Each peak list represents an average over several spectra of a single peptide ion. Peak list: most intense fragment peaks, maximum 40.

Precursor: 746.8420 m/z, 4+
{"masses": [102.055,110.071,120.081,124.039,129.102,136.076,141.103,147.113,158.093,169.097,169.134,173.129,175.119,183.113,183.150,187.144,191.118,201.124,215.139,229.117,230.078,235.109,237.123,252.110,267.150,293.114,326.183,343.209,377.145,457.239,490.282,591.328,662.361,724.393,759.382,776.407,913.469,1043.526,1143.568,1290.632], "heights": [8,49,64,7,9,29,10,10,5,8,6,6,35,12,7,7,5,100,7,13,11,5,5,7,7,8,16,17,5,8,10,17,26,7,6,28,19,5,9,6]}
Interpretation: DLNDFATVNATYEAFFTEHNATFPAR, carrying a sodium ion in place of a proton (+21.982 Da) at an undetermined site
Confidence: strong, 90%
Other contenders: nothing close
From protein: 2-iminobutanoate/2-iminopropanoate deaminase (ridA, P0AF93); Location: 80-105
Identified fragments: {"102.055": "Imm-E", "110.071": "Imm-H", "120.081": "Imm-F", "136.076": "Imm-Y", "141.103": "PA-CO internal", "158.093": "y1-NH3", "169.097": "PA internal", "175.119": "y1", "201.124": "a2", "229.117": "b2", "237.123": "y4-NH3++", "252.110": "HN internal", "293.114": "YE internal", "326.183": "y3-NH3", "343.209": "y3", "457.239": "y8++", "490.282": "y4", "591.328": "y5", "662.361": "y6", "759.382": "y7-NH3", "776.407": "y7", "913.469": "y8", "1143.568": "y10", "1290.632": "y11"}

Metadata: Sample species: Escherichia coli. Fragmentation was done with HCD.